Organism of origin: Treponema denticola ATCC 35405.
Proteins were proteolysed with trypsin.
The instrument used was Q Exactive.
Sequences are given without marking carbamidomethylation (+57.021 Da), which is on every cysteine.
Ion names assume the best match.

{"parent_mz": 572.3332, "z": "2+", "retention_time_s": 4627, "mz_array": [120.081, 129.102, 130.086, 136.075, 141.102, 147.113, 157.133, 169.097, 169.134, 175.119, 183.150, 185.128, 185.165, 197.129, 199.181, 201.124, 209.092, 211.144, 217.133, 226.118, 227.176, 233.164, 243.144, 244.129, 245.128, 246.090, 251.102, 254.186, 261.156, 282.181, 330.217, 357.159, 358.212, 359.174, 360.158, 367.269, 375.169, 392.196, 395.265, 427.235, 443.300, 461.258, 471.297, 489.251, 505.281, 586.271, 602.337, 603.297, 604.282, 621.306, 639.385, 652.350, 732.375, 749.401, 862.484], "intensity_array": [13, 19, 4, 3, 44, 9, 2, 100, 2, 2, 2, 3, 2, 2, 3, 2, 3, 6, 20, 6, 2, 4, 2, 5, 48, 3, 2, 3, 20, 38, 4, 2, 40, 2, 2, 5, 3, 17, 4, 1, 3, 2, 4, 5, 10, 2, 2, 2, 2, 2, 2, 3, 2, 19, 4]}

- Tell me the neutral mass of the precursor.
  (m/z − 1.00728) × 2 = 1142.652 Da.

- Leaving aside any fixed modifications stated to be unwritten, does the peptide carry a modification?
  None to report.

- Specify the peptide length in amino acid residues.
  10 residues long.

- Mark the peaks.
  120.081: imm. F | 129.102: y1-H2O | 130.086: y1-NH3 | 141.102: a2 | 147.113: y1 | 157.133: AI-CO internal | 169.097: b2 | 183.150: LP-CO internal | 185.128: AI internal | 199.181: IL-CO internal | 211.144: LP internal | 217.133: PF-CO internal | 227.176: IL internal | 243.144: y2-H2O | 244.129: y2-NH3 | 245.128: PF internal | 246.090: MN internal | 254.186: a3 | 261.156: y2 | 282.181: b3 | 358.212: LPF internal | 359.174: IMN internal | 367.269: a4 | 375.169: y3-NH3 | 392.196: y3 | 395.265: b4 | 471.297: ILPF internal | 489.251: PFIM internal | 505.281: y4 | 603.297: PFIMN internal | 639.385: b6 | 652.350: y5 | 732.375: y6-NH3 | 749.401: y6 | 862.484: y7

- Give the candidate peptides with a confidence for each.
  PAILPFIMNK
Certainty: 99%